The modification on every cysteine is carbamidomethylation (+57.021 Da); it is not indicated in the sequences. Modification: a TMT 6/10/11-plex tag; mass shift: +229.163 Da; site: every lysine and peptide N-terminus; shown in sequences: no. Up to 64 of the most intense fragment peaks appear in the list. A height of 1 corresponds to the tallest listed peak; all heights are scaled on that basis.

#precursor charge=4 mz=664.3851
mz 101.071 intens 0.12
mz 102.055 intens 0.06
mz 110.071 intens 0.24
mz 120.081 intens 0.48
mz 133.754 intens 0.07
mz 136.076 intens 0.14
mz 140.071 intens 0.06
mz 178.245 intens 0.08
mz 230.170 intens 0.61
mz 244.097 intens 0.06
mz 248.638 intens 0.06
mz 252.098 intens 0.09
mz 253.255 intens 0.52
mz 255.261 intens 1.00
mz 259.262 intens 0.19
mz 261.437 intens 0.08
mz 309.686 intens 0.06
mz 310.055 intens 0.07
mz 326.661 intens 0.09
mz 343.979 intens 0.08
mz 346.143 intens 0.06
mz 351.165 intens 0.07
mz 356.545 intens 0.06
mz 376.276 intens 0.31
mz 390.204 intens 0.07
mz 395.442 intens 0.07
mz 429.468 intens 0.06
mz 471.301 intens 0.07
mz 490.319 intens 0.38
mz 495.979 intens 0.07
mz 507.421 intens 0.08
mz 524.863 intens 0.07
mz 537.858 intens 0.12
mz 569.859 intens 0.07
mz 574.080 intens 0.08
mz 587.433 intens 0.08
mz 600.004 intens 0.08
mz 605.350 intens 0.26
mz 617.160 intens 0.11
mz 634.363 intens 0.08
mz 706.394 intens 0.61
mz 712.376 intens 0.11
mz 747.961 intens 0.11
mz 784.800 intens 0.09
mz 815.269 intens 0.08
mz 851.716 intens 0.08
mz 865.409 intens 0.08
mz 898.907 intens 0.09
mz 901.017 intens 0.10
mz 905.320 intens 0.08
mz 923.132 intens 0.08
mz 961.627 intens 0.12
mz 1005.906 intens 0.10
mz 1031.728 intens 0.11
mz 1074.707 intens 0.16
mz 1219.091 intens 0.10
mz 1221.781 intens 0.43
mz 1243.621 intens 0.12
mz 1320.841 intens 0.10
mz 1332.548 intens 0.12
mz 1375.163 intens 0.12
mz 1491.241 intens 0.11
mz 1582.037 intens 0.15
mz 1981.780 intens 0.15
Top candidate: KINFIFVQTGNEVTDNK
Estimated confidence: 99%
Modifications: only the fixed ones
Precursor mass error: +2.4 ppm
Bonds covered: 9 of 16
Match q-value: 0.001
Protein: VWFA domain-containing protein (MGAL_10B020814, A0A8B6CPW3)
Position in protein: 617-633
Precursor neutral mass: 2653.511 Da
Peak assignments: 706.394: y4, 230.170: cleaved tag, 120.081: immonium F, 1221.781: b6, 490.319: y2, 376.276: y1, 605.350: y3, 1074.707: b5, 537.858: b5^2, 101.071: immonium Q, 961.627: b4, 1320.841: b7, 587.433: b1, 102.055: immonium E

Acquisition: The biological material was derived from Mytilus galloprovincialis. The sample: run type: fraction series; material: hemocytes; tmt mix: 5 control and 5 Vibrio splendidus infected pools; fraction: high pH fraction 8. Proteolysis was carried out with trypsin. Source instrument: LTQ Orbitrap Elite.